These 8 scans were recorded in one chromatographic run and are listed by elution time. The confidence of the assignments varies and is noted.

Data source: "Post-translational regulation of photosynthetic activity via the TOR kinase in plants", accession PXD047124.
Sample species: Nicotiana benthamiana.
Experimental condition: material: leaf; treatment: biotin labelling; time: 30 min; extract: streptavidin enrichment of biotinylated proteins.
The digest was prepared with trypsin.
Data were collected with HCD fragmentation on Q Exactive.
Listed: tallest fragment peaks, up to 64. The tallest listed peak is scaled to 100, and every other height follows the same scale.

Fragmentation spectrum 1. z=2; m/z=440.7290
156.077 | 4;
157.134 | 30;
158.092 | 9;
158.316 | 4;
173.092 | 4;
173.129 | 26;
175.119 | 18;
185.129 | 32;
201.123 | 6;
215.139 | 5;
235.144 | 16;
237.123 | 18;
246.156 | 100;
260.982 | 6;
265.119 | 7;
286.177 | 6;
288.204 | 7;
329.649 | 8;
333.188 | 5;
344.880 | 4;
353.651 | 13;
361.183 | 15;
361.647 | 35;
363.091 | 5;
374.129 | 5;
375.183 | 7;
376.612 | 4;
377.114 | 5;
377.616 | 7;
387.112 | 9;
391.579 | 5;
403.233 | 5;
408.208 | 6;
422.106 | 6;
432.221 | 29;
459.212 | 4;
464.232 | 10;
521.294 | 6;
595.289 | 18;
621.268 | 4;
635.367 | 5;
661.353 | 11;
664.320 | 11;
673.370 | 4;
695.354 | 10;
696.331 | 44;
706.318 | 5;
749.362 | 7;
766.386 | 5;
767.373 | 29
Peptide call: IATYAN[Deamidated]AR
Confidence: secure, 99%
Mods: deamidation on N6; Elemental formula: C38H61N11O13; Monoisotopic mass: 879.4450 Da; Bonds covered: 7 of 7; Neutral mass: 879.443 Da; Order not shown by the fragments: none
Assigned peaks:
y1 175.119
y2 246.156
y3 361.183
y4 432.221
y5 595.289
y6 696.331
y7 767.373
b2 185.129
b3 286.177
y1-17 158.092
y7-18 749.362
y7-18^2+ 375.183
a2 157.134
int. AT 173.092
int. TY-28 237.123
int. TY 265.119

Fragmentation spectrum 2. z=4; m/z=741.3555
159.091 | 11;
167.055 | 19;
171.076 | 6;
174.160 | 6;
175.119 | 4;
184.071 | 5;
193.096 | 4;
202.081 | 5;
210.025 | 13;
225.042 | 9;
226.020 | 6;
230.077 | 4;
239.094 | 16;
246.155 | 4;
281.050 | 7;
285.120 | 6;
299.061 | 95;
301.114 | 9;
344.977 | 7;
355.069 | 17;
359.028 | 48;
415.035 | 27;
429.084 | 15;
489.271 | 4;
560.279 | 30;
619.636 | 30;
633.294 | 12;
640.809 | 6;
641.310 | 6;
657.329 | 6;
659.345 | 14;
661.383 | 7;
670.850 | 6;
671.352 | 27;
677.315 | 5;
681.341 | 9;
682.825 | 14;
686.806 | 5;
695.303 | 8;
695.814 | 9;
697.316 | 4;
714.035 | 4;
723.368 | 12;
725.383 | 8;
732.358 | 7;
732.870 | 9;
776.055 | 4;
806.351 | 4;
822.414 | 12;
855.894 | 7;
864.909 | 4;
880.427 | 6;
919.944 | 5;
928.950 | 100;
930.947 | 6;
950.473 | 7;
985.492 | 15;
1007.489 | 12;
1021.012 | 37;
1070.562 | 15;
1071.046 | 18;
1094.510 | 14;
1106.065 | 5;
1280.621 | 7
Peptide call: GGSTGYDNAVALPAGGRGDEEELEKENVK
Confidence: probable, 85%
Mods: none; Elemental formula: C123H196N36O49; Monoisotopic mass: 2961.3952 Da; Bonds covered: 8 of 28; Neutral mass: 2961.393 Da; Order not shown by the fragments: G1-S3, T4-N8, A14-K25, E26-K29
Assigned peaks:
y4 489.271
y16^2+ 880.427
y17^2+ 928.950
y17^3+ 619.636
y18^2+ 985.492
y18^3+ 657.329
y19^2+ 1021.012
y20^2+ 1070.562
y20^3+ 714.035
y21^2+ 1106.065
b3 202.081
y17-18^2+ 919.944
b3-18 184.071
b4-18 285.120
int. DNA 301.114

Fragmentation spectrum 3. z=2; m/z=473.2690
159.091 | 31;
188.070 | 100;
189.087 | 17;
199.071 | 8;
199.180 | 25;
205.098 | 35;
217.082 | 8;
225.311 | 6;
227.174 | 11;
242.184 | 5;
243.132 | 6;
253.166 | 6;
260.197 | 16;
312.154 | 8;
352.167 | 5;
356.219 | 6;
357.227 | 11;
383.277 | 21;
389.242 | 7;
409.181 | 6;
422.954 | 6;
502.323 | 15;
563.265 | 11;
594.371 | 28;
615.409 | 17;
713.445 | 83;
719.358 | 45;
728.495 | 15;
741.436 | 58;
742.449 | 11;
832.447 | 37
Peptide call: ILRPGGFW
Confidence: secure, 99%
Mods: none; Elemental formula: C47H68N12O9; Monoisotopic mass: 944.5232 Da; Bonds covered: 6 of 7; Neutral mass: 944.523 Da; Order not shown by the fragments: P4-G5
Assigned peaks:
y1 205.098
y2 352.167
y3 409.181
y5 563.265
y6 719.358
y7 832.447
b2 227.174
b3 383.277
b6 594.371
b7 741.436
a2 199.180
a7 713.445
W immonium 159.091

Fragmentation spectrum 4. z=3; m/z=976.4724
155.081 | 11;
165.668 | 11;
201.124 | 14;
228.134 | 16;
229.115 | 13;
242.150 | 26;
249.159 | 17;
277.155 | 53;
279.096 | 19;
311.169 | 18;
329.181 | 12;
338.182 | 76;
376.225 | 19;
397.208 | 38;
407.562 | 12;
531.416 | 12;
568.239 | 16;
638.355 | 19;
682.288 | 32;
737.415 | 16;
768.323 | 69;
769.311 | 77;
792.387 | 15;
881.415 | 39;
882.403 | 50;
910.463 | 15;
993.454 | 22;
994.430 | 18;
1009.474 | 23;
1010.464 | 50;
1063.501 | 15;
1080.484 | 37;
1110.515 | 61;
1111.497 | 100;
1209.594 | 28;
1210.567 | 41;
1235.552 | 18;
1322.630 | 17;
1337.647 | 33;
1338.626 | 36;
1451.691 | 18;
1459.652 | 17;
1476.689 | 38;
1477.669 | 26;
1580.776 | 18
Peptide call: YLVETGESNSPGLEIQVTQLSNN[Deamidated]DYR
Confidence: probable, 90%
Close rivals: YLVETGESNSPGLEIQVTQLSN[Deamidated]NDYR (outside chance, 5%)
The site of the modification is ambiguous.
Mods: deamidation on N23; Elemental formula: C125H195N33O48; Monoisotopic mass: 2926.3832 Da; Bonds covered: 16 of 25; Neutral mass: 2926.395 Da; Order not shown by the fragments: Y1-L2, E4-E7, S8-N9, P11-L13, N23-D24, Y25-R26
Assigned peaks (best match):
y2 338.182
y4 568.239
y5 682.288
y6 769.311
y7 882.403
y8 1010.464
y9 1111.497
y10 1210.567
y11 1338.626
y12 1451.691
y13 1580.776
b2 277.155
b3 376.225
b7 792.387
b9 993.454
b10 1080.484
b14 1476.689
b14-17 1459.652
a2 249.159
int. PG 155.081
int. VT 201.124
int. QV 228.134
int. IQ 242.150
int. DY 279.096
int. QVT 329.181
int. PGLE 397.208
int. PGLEIQ 638.355

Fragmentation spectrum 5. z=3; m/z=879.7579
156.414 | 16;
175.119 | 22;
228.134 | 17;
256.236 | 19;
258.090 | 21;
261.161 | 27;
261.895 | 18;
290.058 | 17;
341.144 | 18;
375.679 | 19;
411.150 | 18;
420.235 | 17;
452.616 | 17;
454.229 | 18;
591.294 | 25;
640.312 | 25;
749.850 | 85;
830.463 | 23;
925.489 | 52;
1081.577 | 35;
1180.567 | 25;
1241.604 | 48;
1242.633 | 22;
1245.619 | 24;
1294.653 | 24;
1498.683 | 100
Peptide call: FITSEYAVQVPC[Carbamidomethyl]C[Carbamidomethyl]GVYNVNLFR via the M+1 peak
Confidence: probable, 85%
Mods: carbamidomethylation on C12 and carbamidomethylation on C13; Elemental formula: C119H178N30O34S2; Monoisotopic mass: 2635.2563 Da; Bonds covered: 6 of 21; Neutral mass: 2636.252 Da (M+1 peak); Order not shown by the fragments: F1-I2, T3-V10, P11-C12, G14-V15, Y16-F21
Assigned peaks:
y1 175.119
y7 925.489
y9 1081.577
y10 1241.604
y12 1498.683
y12^2+ 749.850
b2 261.161
int. VQ 228.134
int. PC[Carbamidomethyl] 258.090

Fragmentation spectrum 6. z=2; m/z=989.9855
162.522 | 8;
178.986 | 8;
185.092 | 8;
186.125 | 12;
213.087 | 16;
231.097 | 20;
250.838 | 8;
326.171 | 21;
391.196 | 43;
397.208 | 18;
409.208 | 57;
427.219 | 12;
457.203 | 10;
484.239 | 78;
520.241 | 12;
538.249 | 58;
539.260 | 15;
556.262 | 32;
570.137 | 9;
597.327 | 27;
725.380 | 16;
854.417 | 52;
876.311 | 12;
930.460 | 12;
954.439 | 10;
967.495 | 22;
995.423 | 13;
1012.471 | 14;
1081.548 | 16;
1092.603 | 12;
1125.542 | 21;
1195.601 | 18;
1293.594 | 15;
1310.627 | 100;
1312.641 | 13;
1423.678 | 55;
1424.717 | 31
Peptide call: ELTT[Dehydrated]EIDNNIEQISSYK
Confidence: uncertain, 45%
Close rivals: ELT[Dehydrated]TEIDNNIEQISSYK (outside chance, 25%); E[Dehydrated]LTTEIDNNIEQISSYK (outside chance, 15%)
The site of the modification is ambiguous.
Neutral mass: 1977.956 Da
Assigned peaks (best match):
y3 397.208
y4 484.239
y5 597.327
y6 725.380
y7 854.417
y8 967.495
y9 1081.548
y10 1195.601
y11 1310.627
b4 427.219
b5 556.262
b9 1012.471
b10 1125.542
y11-17 1293.594
b3-18 326.171
b4-18 409.208
b5-18 538.249
b9-17 995.423
int. TT[Dehydrated] 185.092
int. T[Dehydrated]E 213.087
int. IDNN 457.203

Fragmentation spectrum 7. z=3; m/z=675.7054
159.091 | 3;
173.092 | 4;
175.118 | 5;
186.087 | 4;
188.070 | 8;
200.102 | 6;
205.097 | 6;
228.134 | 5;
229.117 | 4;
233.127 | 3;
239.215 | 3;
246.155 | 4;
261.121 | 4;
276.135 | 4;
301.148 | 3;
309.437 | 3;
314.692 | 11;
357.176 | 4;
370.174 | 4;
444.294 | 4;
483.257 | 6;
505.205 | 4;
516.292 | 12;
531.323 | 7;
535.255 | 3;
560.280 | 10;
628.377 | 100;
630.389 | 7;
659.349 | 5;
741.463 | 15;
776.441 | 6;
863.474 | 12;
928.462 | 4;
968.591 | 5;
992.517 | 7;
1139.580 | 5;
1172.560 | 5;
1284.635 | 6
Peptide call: TAQSIAQEVENLIPSGLVR
Confidence: secure, 99%
Mods: none; Elemental formula: C87H149N25O30; Monoisotopic mass: 2024.0902 Da; Bonds covered: 9 of 18; Neutral mass: 2024.094 Da; Order not shown by the fragments: T1-A2, S4-V9, N11-L12, G16-V18
Assigned peaks:
y1 175.118
y4 444.294
y5 531.323
y6 628.377
y6^2+ 314.692
y7 741.463
y9 968.591
b2 173.092
b3 301.148
b9 928.462
b12 1284.635
b4-18 370.174
b5-18 483.257
int. AQ 200.102
int. NL 228.134
int. EV 229.117
int. QEV 357.176

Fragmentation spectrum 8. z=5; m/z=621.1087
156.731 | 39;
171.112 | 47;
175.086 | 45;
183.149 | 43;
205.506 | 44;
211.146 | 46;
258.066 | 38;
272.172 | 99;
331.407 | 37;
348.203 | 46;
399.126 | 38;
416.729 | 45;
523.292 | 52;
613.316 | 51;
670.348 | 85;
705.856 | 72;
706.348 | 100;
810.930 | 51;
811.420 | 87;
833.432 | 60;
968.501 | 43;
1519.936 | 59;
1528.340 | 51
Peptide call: no confident match
Neutral mass: 3100.507 Da